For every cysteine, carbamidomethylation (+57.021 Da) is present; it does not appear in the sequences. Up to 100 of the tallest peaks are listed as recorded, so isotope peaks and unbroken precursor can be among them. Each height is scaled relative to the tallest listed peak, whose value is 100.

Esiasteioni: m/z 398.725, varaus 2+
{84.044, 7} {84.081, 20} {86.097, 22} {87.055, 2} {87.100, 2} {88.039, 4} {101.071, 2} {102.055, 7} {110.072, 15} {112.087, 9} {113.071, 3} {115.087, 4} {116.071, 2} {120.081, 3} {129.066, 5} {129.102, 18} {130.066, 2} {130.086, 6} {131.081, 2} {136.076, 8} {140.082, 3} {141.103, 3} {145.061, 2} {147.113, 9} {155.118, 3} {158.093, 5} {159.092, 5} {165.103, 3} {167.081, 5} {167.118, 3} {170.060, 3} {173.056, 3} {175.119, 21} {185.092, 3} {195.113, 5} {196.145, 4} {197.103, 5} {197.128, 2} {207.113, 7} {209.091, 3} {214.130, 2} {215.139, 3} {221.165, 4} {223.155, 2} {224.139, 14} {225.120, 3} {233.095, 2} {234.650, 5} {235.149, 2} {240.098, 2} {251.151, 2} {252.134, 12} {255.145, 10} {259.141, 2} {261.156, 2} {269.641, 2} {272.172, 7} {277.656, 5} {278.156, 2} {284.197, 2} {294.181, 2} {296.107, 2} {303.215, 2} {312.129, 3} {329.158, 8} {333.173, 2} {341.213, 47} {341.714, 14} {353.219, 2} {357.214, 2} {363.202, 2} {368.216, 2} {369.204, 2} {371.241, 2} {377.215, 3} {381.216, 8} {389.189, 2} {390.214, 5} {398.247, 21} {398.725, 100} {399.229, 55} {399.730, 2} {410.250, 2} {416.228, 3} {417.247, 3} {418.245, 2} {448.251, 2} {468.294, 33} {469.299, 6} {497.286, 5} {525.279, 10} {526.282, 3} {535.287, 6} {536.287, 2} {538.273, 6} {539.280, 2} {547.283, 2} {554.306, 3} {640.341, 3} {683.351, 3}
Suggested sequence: DGRPVPR
Confidence: 0.99
Formula: C33H57N13O10; Share of listed intensity explained: 51%; Bonds covered: 6 of 6
Fragment assignments:
a1 88.039
imm(R-NH3) 112.087
a2 145.061
y1-NH3 158.093
b2 173.056
y1 175.119
y4++ 234.650
y2-NH3 255.145
y2 272.172
int(PVP) 294.181
b3-NH3 312.129
b3 329.158
y6++ 341.213
y6++ isotope 341.714
y3 371.241
precursor-NH3++ 390.214
precursor++ 398.725
precursor++ isotope 399.229
precursor++ 2nd isotope 399.730
int(GRPV) 410.250
y4 468.294
y4 isotope 469.299
a5 497.286
b5 525.279
b5 isotope 526.282

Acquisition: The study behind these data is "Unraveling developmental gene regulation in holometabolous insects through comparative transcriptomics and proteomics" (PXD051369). Organism: Bombyx mori. Recorded for this sample: material: whole animal; time: pupa, day 3 post-pupation; stage: pupa. Protease: trypsin. Which instrument and fragmentation? Orbitrap Exploris 480 and HCD.